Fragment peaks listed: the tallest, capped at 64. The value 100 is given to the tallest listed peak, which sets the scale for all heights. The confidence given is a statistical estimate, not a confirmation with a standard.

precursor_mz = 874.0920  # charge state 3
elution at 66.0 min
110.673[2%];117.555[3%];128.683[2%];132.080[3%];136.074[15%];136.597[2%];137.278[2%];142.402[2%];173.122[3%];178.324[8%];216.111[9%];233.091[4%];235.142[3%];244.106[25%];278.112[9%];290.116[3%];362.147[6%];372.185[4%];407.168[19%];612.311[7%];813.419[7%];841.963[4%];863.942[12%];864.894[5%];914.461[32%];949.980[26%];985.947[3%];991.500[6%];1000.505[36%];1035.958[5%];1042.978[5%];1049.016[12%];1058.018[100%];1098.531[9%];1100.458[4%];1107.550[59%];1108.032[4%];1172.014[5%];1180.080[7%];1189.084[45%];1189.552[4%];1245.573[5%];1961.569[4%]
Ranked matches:
- GWYVDTATTSTLTPYYSPSTRPR: highly likely, 90%
Mods: none | Monoisotopic mass: 2619.2605 Da | Explained intensity: 79% | Bond coverage: 9 of 22 | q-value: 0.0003 | Precursor neutral mass: 2619.254 Da
Ions assigned:
immonium Y	136.07
a2	216.11
b2	244.11
b3	407.17
y10²⁺	612.31
y14²⁺	813.42
y15²⁺	863.94
y16²⁺	914.46
y17²⁺	949.98
y18-H2O²⁺	991.50
y18²⁺	1000.51
y19-H2O²⁺	1049.02
y19²⁺	1058.02
y20²⁺	1107.55
y21-H2O²⁺	1180.08
y21²⁺	1189.08

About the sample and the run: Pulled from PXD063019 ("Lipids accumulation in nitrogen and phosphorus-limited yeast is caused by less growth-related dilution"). Species in the dataset: Yarrowia lipolytica and Rhodotorula toruloides. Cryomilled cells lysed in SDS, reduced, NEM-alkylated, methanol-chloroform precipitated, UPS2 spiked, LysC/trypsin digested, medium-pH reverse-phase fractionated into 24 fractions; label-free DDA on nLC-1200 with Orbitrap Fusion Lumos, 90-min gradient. Sample details: strain: IFO0880; material: cells; method: label-free data-dependent acquisition, Orbitrap Fusion Lumos. The enzyme used for digestion was trypsin. Fragmentation type: HCD.